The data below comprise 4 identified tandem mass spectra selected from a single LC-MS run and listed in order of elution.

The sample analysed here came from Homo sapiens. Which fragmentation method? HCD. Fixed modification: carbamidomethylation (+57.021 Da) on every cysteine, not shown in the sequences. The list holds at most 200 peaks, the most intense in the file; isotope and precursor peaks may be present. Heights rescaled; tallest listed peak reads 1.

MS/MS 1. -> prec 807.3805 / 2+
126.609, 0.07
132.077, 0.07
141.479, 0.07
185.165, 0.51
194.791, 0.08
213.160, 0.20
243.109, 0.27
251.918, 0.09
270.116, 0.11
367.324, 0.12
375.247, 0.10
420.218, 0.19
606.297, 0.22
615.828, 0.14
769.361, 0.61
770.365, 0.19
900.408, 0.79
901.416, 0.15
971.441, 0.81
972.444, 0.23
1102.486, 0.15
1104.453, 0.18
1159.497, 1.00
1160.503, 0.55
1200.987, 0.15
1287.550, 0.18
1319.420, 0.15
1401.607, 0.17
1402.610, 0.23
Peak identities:
mz,ion
420.218,y4
606.297,y5 +W
769.361,y6 +Y
900.408,y7 +M
971.441,y8 +A
1102.486,y9 +M
1159.497,y10 +G
1287.550,y11 +Q
1401.607,y12 +N
213.160,b2 +VI
185.165,a2
243.109,internal NQ
770.365,y6 iso1
901.416,y7 iso1
972.444,y8 iso1
1160.503,y10 iso1
1402.610,y12 iso1
Possible peptides: {"VINQGMAMYWGTSR": 0.99}
Order not fixed by the main ion series: V1-I2, G11-R14

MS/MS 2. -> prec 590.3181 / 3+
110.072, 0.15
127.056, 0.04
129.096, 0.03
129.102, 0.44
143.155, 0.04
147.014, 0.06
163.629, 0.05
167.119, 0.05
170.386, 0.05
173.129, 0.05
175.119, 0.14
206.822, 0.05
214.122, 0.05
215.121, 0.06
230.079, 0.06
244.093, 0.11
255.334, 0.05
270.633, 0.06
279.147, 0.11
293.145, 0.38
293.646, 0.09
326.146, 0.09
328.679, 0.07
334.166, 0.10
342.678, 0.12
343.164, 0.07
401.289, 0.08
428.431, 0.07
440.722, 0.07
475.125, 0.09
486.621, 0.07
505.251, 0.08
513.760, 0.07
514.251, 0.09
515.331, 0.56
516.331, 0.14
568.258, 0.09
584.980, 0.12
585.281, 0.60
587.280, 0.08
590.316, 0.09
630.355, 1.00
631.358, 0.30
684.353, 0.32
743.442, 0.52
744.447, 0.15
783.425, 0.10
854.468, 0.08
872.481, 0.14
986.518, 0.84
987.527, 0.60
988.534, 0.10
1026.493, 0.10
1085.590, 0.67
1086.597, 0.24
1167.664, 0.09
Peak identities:
mz,ion
175.119,y1 +R
401.289,y3 +IL
515.331,y4 +N
630.355,y5 +D
743.442,y6 +I
872.481,y7 +E
986.518,y8 +N
1085.590,y9 +V
585.281,b5
293.145,b5^2
684.353,b6 +V
342.678,b6^2
783.425,b7 +V
1026.493,b9 +NE
513.760,b9^2
854.468,y7-18
568.258,b5-17
334.166,b6-17^2
440.722,b8-17^2
505.251,b9-17^2
590.316,precursor^3
230.079,internal DN
244.093,internal NE
326.146,internal TSH
343.164,internal VNE
110.072,imm H
293.646,b5^2 iso1
516.331,y4 iso1
631.358,y5 iso1
744.447,y6 iso1
987.527,y8 iso1
988.534,y8 iso2
1086.597,y9 iso1
Possible peptides: {"KMTSHVVNEIDNILR": 0.99}
Order not fixed by the main ion series: K1-H5

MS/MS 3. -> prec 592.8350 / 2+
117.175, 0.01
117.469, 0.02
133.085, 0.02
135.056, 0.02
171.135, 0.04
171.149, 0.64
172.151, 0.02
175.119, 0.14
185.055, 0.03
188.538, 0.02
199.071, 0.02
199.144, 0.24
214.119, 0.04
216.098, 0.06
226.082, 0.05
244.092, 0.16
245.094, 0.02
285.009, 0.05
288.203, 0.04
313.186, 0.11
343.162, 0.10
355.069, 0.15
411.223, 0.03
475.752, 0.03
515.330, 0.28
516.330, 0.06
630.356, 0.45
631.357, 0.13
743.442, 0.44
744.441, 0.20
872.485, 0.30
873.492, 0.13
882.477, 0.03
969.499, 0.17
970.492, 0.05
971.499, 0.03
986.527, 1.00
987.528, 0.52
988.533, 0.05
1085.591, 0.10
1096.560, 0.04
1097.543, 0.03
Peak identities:
mz,ion
175.119,y1 +R
288.203,y2 +L
515.330,y4 +NI
630.356,y5 +D
743.442,y6 +I
872.485,y7 +E
986.527,y8 +N
1085.591,y9 +V
199.144,b2 +VV
313.186,b3 +N
969.499,y8-17
171.149,a2
214.119,internal VN
216.098,internal NE-28
226.082,internal NE-18
244.092,internal NE
343.162,internal VNE
172.151,a2 iso1
245.094,internal NE iso1
516.330,y4 iso1
631.357,y5 iso1
744.441,y6 iso1
873.492,y7 iso1
987.528,y8 iso1
988.533,y8 iso2
Possible peptides: {"VVNEIDNILR": 0.99}
Order not fixed by the main ion series: N7-I8

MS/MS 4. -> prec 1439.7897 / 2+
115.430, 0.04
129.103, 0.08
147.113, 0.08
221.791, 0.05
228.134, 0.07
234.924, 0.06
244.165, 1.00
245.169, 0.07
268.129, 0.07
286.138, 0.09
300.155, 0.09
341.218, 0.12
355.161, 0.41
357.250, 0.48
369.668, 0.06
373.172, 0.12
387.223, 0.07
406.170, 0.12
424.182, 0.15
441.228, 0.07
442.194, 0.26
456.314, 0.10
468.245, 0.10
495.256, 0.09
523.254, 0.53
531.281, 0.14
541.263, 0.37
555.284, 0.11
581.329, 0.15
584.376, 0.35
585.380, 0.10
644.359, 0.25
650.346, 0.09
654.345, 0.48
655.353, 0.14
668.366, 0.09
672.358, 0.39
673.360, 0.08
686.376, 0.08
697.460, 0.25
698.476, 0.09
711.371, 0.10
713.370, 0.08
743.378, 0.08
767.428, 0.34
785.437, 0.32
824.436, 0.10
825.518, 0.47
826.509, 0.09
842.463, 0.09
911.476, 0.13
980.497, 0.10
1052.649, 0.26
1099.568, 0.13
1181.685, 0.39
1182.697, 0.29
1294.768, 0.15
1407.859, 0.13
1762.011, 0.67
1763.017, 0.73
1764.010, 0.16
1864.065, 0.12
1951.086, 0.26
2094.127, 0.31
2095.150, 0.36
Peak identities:
mz,ion
147.113,y1 +K
244.165,y2 +P
357.250,y3 +L
456.314,y4 +V
584.376,y5 +Q
697.460,y6 +I
825.518,y8 +GA
1052.649,y10 +NL
1181.685,y11 +E
1294.768,y12 +I
1407.859,y13 +L
1762.011,y16 +PEQ
2094.127,y20
286.138,b3 +EGV
373.172,b4 +S
672.358,b7 +SVL
785.437,b8 +L
842.463,b9 +G
129.103,y1-18
268.129,b3-18
355.161,b4-18
442.194,b5-18
541.263,b6-18
654.345,b7-18
767.428,b8-18
911.476,b10-18
1099.568,b12-18
644.359,a7
228.134,internal NL
341.218,internal IQV
387.223,internal SSVL
468.245,internal PEQL
581.329,internal PEQLI
245.169,y2 iso1
585.380,y5 iso1
655.353,b7-18 iso1
673.360,b7 iso1
1182.697,y11 iso1
1763.017,y16 iso1
1764.010,y16 iso2
Possible peptides: {"EGVSSVLLGSSTPEQLIENLGAIQVLPK": 0.99}
Order not fixed by the main ion series: E1-V3, S5-L7, S10-T12, P13-Q15, N19-L20, G21-A22